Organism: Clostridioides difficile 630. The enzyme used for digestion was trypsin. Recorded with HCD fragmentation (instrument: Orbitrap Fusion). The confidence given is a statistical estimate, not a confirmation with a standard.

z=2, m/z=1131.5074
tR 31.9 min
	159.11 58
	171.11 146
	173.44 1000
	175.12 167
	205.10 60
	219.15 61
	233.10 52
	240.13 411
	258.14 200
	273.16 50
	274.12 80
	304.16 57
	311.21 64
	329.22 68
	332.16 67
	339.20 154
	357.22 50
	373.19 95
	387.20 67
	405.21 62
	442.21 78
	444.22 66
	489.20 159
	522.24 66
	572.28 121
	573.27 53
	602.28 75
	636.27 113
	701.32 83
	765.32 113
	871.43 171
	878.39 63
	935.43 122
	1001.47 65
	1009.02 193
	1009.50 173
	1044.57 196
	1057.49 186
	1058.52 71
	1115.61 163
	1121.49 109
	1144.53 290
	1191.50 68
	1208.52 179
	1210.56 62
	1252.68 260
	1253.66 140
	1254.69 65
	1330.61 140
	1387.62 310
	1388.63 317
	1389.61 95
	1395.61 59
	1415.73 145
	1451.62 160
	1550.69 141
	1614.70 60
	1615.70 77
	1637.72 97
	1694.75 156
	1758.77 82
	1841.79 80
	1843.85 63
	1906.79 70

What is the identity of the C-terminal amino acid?
R = arginine.

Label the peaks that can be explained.
175.12 y1 +R | 304.16 y2 +E | 522.24 y4 +AM(ox) | 636.27 y5 +N | 765.32 y6 +E | 878.39 y7 +I | 935.43 y8 +G | 1121.49 y10 +GE | 1208.52 y11 +S | 1451.62 y13 +GW | 1614.70 y14 +Y | 1758.77 y16 +GS | 171.11 b2 +VA | 258.14 b3 +S | 357.22 b4 +V | 387.20 y3-CH4SO | 572.28 y5-CH4SO | 701.32 y6-CH4SO | 871.43 y8-CH4SO | 1057.49 y10-CH4SO | 1144.53 y11-CH4SO | 1191.50 y11-NH3 | 1330.61 y12-CH4SO | 1387.62 y13-CH4SO | 1550.69 y14-CH4SO | 1637.72 y15-CH4SO | 1694.75 y16-CH4SO | 240.13 b3-H2O | 339.20 b4-H2O | 329.22 a4 | 1388.63 y13-CH4SO iso1 | 1615.70 y14 iso1

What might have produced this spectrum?
#1 VASVFGSYGWSGEGIENAM(ox)ER - 0.99

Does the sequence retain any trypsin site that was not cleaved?
Missed sites: 0.

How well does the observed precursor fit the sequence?
From the calculated m/z, 1131.5102, an error of -2.5 ppm follows.

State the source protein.
Oxidoreductase (CD630_16230, Q186H7), residues 343 to 363.

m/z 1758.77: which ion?
m/z 1758.77 is identified as y16, representing the last 16 residues (GSYGWSGEGIENAMER), charge 1+.